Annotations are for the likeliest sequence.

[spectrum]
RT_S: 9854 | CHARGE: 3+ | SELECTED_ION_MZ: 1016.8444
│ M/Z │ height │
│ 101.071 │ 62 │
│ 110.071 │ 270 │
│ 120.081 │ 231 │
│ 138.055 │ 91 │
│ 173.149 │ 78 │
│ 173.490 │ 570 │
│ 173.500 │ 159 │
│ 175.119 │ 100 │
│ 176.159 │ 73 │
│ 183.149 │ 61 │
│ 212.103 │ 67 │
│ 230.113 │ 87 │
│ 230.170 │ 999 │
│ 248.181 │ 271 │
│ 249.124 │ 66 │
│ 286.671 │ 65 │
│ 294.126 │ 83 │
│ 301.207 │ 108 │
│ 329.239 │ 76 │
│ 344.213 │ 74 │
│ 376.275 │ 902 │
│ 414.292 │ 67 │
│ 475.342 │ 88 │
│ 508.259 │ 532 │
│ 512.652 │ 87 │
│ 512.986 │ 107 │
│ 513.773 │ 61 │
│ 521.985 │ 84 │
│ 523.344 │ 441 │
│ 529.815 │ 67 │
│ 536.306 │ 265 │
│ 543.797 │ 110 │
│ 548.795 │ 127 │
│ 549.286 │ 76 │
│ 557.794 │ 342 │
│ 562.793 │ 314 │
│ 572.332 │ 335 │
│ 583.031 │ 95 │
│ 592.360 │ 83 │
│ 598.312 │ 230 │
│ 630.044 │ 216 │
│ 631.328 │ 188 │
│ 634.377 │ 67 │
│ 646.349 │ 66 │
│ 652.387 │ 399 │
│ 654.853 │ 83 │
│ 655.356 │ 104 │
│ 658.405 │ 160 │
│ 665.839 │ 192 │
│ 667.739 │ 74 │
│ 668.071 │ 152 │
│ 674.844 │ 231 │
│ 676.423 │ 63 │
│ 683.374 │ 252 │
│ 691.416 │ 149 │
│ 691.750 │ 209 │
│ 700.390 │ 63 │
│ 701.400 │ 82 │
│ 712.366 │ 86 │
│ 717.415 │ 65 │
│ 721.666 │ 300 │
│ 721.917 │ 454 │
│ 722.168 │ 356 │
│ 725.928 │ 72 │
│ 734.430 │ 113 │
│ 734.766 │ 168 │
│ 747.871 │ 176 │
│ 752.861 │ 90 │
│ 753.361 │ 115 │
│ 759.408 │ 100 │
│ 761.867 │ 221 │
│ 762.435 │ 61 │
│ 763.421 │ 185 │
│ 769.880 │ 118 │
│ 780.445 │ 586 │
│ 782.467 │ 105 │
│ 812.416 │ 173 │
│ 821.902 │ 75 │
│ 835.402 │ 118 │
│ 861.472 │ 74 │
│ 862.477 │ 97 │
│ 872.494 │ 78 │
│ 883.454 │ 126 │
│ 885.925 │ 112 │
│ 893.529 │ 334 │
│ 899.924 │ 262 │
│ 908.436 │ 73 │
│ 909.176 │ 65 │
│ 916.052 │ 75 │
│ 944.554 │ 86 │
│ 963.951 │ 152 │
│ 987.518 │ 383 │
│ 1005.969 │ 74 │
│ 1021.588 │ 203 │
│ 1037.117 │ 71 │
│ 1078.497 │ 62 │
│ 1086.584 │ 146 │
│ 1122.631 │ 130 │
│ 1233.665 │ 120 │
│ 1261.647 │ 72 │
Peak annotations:
- y1, 376.275
- y2, 523.344
- y3, 652.387
- y4, 780.445
- y5, 893.529
- y6, 1021.588
- y7, 1122.631
- y8, 1233.665
- y9^2, 674.844
- y11^2, 821.902
- b15^2, 908.436
- b16^2, 963.951
- b18^2, 1078.497
- y3-18, 634.377
- y4-18, 762.435
- y4-17, 763.421
- y9-18^2, 665.839
- b15-17^2, 899.924
- immonium Q, 101.071
- immonium F, 120.081
- tag ion, 230.170
Ranking:
  (+229.16)-RAAAEGSSNVFSM(+15.99)FDQ(-17.03)TQIQEFK(+229.16)	35%
  (+229.16)-RAAAEGSSN(-17.03)VFSM(+15.99)FDQTQIQEFK(+229.16)	35%
These differ only in where the modification sits.
Measured neutral mass: 3047.511 Da

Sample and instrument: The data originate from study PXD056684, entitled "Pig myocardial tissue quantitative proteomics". The analysed material came from Sus scrofa domesticus. Sample conditions: strain: Large White; material: myocardial tissue. The digestion used trypsin. Setup: Orbitrap Fusion, HCD.